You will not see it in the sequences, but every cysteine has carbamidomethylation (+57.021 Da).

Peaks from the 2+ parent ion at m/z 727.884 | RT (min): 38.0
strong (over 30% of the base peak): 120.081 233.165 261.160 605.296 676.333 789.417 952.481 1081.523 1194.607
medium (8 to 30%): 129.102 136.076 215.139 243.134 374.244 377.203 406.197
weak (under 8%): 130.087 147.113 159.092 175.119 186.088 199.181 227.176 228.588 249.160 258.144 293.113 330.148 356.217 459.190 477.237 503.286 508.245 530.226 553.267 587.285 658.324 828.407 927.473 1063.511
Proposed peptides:
1. FLLEYIAPMTEK | 99%
Formula: C69H107N13O19S
Intensity explained: 94%
Bonds covered: 9 of 11
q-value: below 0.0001
From protein: Procollagen-lysine,2-oxoglutarate 5-dioxygenase 1 (PLOD1, Q02809)
Protein's organism: Homo sapiens
Observed mass: 1453.753 Da
Interpreted peaks: {"imm(F)": 120.081, "y1-H2O+": 129.102, "y1-NH3+": 130.087, "imm(Y)": 136.076, "y1+": 147.113, "internal LL-CO": 199.181, "internal LE-CO": 215.139, "internal LL": 227.176, "a2+": 233.165, "internal LE": 243.134, "y2-H2O+": 258.144, "b2+": 261.160, "internal EY": 293.113, "internal PMT": 330.148, "internal LLE": 356.217, "b3+": 374.244, "y3+": 377.203, "internal LEY": 406.197, "internal PMTE": 459.190, "internal EYIA": 477.237, "b4+": 503.286, "y4+": 508.245, "y5-H2O+": 587.285, "y5+": 605.296, "y6-H2O+": 658.324, "y6+": 676.333, "y7+": 789.417, "y8+": 952.481, "y9-H2O+": 1063.511, "y9+": 1081.523, "y10+": 1194.607}

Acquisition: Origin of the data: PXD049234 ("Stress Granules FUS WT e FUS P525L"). Sample from Homo sapiens. Digestion: trypsin. Mass spectrometer Orbitrap Exploris 480, fragmentation HCD.